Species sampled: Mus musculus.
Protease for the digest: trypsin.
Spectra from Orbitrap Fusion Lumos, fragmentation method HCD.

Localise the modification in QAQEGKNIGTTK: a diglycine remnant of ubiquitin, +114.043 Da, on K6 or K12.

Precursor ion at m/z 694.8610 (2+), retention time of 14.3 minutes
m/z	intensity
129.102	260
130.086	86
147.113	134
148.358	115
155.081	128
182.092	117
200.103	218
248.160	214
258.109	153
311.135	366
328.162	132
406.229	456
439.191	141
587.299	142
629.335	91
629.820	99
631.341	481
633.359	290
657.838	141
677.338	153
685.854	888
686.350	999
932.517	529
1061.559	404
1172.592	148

With the modification at K6, the peptide reads QAQEGK(gg)NIGTTK. Localization to K6 is in line with y_1 at 147.113, y_2 at 248.160 and y_4 at 406.229; localization to K12 is not.

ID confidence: 99%
Ions assigned: precursor-NH3(2+) 686.350, precursor-H2O(2+) 685.854, y_8 932.517, y_4 406.229, y_9 1061.559, b_3-NH3 311.135, y_6 633.359, y_1-H2O 129.102, b_2 200.103, y_2 248.160, QE internal 258.109, y_10-NH3 1172.592, b_4-H2O 439.191, y_1 147.113, b_3 328.162, b_2-H2O 182.092, y_1-NH3 130.086